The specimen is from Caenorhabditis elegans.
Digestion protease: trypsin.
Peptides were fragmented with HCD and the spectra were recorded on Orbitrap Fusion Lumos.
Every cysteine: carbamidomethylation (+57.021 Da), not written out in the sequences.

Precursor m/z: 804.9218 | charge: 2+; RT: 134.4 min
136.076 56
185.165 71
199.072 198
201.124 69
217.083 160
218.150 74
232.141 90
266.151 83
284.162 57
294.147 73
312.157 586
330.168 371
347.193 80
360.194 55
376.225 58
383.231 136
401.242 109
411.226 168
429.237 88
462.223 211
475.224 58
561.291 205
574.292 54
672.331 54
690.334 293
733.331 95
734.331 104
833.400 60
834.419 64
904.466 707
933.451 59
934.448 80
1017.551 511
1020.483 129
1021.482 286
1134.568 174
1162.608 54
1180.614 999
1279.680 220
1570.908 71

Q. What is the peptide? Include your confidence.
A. ESLVYLTIEVDEAK - confident, 99%

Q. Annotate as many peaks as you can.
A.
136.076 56 Y immonium
185.165 71 ?
199.072 198 b(2)-H2O
201.124 69 y(2)-NH3
217.083 160 b(2)
218.150 74 y(2)
232.141 90 ?
266.151 83 ?
284.162 57 ?
294.147 73 ?
312.157 586 b(3)-H2O
330.168 371 b(3)
347.193 80 y(3)
360.194 55 ?
376.225 58 int(LVY)
383.231 136 ?
401.242 109 a(4)
411.226 168 b(4)-H2O
429.237 88 b(4)
462.223 211 y(4)
475.224 58 ?
561.291 205 y(5)
574.292 54 b(5)-H2O
672.331 54 ?
690.334 293 y(6)
733.331 95 ?
734.331 104 ?
833.400 60 ?
834.419 64 ?
904.466 707 y(8)
933.451 59 ?
934.448 80 ?
1017.551 511 y(9)
1020.483 129 ?
1021.482 286 ?
1134.568 174 ?
1162.608 54 y(10)-H2O
1180.614 999 y(10)
1279.680 220 y(11)
1570.908 71 ?

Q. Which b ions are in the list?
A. b2, b3 and b4.

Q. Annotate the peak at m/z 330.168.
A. At m/z 330.168 the ion is b(3), which denotes the first 3 residues (ESL), charge 1+.

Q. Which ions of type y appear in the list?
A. y2, y3, y4, y5, y6, y8, y9, y10 and y11.

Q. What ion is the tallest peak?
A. At m/z 1180.614 the ion is y(10), which denotes the last 10 residues (YLTIEVDEAK), charge 1+.